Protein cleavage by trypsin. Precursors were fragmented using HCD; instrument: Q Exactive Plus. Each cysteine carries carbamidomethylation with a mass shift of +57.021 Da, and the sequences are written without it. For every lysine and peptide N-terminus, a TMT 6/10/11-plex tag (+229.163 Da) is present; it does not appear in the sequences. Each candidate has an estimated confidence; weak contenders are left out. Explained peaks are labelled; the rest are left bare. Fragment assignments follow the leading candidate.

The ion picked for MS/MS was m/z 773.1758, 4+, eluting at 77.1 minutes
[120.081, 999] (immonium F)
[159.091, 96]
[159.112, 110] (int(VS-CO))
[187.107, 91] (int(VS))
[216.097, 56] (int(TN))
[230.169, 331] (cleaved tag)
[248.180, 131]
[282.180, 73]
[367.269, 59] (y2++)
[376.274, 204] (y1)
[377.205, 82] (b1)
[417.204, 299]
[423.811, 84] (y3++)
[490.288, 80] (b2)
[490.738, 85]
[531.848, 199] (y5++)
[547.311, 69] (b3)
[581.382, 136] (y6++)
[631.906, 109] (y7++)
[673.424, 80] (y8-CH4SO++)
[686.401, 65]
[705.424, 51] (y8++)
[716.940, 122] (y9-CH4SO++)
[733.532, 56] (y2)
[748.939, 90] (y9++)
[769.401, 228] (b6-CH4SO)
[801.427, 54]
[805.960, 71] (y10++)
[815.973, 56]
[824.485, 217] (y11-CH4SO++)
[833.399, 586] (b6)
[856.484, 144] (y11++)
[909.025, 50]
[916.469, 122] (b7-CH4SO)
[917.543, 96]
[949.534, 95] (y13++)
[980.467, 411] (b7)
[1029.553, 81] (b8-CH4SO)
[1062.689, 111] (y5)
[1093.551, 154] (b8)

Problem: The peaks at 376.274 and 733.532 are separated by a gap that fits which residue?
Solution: The distance between the peaks is 357.258, which fits the residue mass of lysine (K) with a TMT 6/10/11-plex tag, 357.258.

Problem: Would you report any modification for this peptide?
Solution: Modified: yes (oxidation on M1 and oxidation on M15).

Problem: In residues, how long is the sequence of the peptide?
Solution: Residue count: 22.

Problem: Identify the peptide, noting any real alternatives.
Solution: {"M(ox)LGGNDFLVSVTNSM(ox)TVSELKK": 0.99}

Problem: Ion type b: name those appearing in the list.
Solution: b1, b2, b3, b6, b7 and b8.